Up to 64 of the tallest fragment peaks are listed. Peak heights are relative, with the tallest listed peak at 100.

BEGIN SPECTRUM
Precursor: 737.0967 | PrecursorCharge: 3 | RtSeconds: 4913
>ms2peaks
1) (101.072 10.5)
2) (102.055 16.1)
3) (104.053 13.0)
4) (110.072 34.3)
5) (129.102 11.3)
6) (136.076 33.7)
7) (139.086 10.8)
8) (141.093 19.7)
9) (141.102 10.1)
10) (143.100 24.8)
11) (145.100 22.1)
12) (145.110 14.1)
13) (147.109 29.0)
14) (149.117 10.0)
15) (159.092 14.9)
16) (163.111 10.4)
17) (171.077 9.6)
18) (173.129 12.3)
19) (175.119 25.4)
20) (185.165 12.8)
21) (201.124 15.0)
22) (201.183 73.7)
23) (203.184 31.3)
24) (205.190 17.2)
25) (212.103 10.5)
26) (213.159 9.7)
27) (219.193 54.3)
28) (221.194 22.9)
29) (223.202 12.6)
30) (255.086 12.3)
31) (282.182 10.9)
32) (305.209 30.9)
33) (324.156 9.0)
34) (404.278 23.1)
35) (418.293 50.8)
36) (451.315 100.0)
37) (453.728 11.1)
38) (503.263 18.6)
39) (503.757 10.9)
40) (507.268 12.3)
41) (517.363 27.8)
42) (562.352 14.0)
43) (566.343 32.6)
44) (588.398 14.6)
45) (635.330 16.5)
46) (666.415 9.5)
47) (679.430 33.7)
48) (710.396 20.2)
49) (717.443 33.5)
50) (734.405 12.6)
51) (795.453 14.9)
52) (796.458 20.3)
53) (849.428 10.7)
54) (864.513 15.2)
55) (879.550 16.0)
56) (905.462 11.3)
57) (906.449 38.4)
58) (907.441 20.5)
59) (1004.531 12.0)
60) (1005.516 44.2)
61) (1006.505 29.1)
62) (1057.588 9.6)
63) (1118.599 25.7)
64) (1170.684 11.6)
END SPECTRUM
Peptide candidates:
* (itraq8)-SDQVN(deam)GVLVLSLLDK(itraq8) - 99%
Chemical formula: C84[13C]14H169N23[15N]2O31
Precursor mass error: -6.5 ppm
Explained intensity: 26%
Bond coverage: 11 of 14
From protein: Caveolae-associated protein 1 (CAVIN1, Q6NZI2)
Location: 46-60
Organism: Homo sapiens
Observed mass: 2208.268 Da
Fragment matches: imm(Q) (101.072) | y1 (451.315) | b2 (507.268) | y2 (566.343) | b3 (635.330) | y3 (679.430) | b4 (734.405) | b5 (849.428) | y5 (879.550) | b6 (906.449) | b7 (1005.516) | b8 (1118.599)

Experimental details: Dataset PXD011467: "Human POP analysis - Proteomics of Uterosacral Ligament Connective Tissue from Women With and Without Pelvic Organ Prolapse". Species of origin: Homo sapiens. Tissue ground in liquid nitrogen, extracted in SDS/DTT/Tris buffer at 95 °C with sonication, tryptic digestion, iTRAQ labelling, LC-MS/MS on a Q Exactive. Sample details: material: uterosacral ligament connective tissue. Cleaved with trypsin. The peptides were measured on Q Exactive.